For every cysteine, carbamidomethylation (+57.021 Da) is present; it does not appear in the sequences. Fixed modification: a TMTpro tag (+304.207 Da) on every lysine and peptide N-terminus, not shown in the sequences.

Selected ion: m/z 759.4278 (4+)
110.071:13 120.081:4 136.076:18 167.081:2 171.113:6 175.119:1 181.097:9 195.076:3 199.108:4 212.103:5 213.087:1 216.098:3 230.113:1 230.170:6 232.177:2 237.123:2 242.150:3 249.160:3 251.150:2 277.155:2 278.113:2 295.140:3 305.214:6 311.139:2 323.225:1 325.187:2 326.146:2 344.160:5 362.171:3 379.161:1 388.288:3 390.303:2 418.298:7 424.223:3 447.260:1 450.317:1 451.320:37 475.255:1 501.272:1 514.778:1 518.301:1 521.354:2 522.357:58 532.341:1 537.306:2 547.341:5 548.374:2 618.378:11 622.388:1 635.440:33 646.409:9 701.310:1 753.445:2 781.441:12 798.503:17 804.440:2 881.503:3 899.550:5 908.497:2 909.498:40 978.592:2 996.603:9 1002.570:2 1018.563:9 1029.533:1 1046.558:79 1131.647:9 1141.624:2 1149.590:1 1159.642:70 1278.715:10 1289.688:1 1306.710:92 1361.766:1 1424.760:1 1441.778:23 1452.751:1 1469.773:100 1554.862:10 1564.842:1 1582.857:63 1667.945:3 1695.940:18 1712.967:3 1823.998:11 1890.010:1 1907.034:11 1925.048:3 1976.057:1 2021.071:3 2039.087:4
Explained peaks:
y1	451.320
y2	522.357
y3	635.440
y4	798.503
y5	899.550
y6	996.603
b1	418.298
b2	547.341
b3	618.378
b4	781.441
b5	909.498
b6	1046.558
b7	1159.642
b8	1306.710
b9	1469.773
b10	1582.857
b11	1695.940
b12	1823.998
b13	1925.048
b14	2039.087
y6-18	978.592
b6-17	1029.533
b6-18^2+	514.778
b7-18	1141.624
b8-17	1289.688
b9-17	1452.751
b10-18	1564.842
b13-18	1907.034
b14-18	2021.071
a1	390.303
a4	753.445
a5	881.503
a6	1018.563
a7	1131.647
a8	1278.715
a9	1441.778
a10	1554.862
a11	1667.945
internal PT-28	171.113
internal PT-18	181.097
internal PT	199.108
internal NP	212.103
internal TN	216.098
internal QT	230.113
internal LQ	242.150
internal YL-28	249.160
internal HL	251.150
internal YL	277.155
internal FY	311.139
internal PTY-18	344.160
internal PTY	362.171
internal LFY	424.223
internal PTYL	475.255
internal YLLQ	518.301
internal LFYL	537.306
imm. H	110.071
imm. F	120.081
imm. Y	136.076
tag ion	305.214
Sequence: LEAYQHLFYLLQTNPTYLAK (99%)
Calculated mass: 3033.6825 Da; Precursor mass error: -0.1 ppm; Organism: Mus musculus; Measured neutral mass: 3033.682 Da

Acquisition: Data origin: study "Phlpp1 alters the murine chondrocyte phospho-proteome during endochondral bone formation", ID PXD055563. organism=Mus musculus. Sample conditions: material: chondrocytes; extract: total protein (unenriched); fraction: 03. Proteolysis was carried out with trypsin. Spectra from Orbitrap Fusion Lumos.